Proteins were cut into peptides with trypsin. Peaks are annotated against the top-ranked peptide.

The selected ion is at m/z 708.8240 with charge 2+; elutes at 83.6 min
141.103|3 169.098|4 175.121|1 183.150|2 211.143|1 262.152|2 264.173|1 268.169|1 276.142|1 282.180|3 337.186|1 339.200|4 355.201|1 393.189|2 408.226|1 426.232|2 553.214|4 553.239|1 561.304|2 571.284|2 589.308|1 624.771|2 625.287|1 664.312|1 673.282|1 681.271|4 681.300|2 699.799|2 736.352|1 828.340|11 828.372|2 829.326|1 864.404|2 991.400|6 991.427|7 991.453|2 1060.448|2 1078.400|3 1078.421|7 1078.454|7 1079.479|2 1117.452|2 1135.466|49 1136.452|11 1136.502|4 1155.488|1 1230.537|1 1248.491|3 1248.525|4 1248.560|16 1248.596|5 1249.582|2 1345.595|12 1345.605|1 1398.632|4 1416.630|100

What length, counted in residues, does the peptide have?
The peptide has 12 residues.

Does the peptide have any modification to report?
Yes, as follows: carbamidomethylation on C9.

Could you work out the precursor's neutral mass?
The neutral mass is 1415.633 Da, from (m/z − 1.00728) × 2.

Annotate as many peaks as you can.
y1 +R	175.121
y2 +S	262.152
y3 +M	393.189
y4 +C[Carbamidomethyl]	553.214
y5 +Q	681.271
y6 +F	828.340
y7 +Y	991.400
y8 +S	1078.454
y9 +G	1135.466
y10 +I	1248.560
y10²⁺	624.771
y11 +P	1345.605
b2 +AP	169.098
b3 +I	282.180
b4 +G	339.200
b5 +S	426.232
b6 +Y	589.308
b7 +F	736.352
b8 +Q	864.404
b10 +C[Carbamidomethyl]M	1155.488
y8-H2O	1060.448
y9-H2O	1117.452
y10-H2O	1230.537
y11-H2O²⁺	664.312
b3-H2O	264.173
b5-H2O	408.226
b6-H2O	571.284
a2	141.103
p	1416.630
internal PI-CO	183.150
internal PI	211.143

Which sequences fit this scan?
* APIGSYFQC[Carbamidomethyl]MSR 99%

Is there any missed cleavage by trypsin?
None present.

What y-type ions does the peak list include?
y1, y2, y3, y4, y5, y6, y7, y8, y9, y10 and y11.